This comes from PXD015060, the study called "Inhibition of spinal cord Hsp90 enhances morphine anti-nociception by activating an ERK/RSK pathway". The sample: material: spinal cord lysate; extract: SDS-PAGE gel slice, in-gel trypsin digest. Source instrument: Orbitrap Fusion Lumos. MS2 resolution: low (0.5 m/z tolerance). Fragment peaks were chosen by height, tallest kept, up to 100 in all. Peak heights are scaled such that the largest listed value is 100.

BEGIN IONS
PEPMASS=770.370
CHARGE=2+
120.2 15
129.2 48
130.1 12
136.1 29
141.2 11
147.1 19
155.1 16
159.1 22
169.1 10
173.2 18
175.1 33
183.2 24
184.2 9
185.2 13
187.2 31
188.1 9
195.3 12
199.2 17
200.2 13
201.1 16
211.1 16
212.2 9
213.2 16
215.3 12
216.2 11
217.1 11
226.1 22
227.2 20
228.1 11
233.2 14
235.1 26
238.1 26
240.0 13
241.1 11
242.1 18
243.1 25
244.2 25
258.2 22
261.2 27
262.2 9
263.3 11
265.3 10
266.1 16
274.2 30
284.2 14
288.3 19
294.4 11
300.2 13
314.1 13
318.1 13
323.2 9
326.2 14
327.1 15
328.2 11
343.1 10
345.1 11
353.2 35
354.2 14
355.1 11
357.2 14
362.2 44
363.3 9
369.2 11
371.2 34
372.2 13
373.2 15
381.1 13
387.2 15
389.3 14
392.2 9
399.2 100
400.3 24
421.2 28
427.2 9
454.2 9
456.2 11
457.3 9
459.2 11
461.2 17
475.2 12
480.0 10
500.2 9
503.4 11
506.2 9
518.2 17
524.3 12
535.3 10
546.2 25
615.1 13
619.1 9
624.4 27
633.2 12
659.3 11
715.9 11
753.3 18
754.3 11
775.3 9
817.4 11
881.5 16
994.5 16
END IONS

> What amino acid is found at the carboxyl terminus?
K, that is, lysine.

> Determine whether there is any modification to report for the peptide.
Yes, the peptide has ammonia loss on the N-terminus.

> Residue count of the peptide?
Residue count: 13.

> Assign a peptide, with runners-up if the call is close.
(-17.03)-QTADFLQEYVTNK (high)

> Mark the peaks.
147.1 y1, 261.2 y2, 362.2 y3, 461.2 y4, 624.4 y5, 881.5 y7, 994.5 y8, 213.2 b2, 284.2 b3, 399.2 b4, 546.2 b5, 659.3 b6, 129.2 y1-H2O, 243.1 y2-H2O, 345.1 y3-NH3, 266.1 b3-H2O, 381.1 b4-H2O, 371.2 a4, 518.2 a5, 120.2 Imm-F, 136.1 Imm-Y, 363.3 y3 13C, 400.3 b4 13C

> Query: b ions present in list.
b2, b3, b4, b5 and b6.

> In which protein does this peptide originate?
A-kinase anchor protein 8-like (Akap8l, Q9R0L7), residues 428 to 440.

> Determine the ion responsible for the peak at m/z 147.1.
For m/z 147.1, the assignment is y1: the last residue (K), charge 1+.

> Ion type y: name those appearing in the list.
y1, y2, y3, y4, y5, y7 and y8.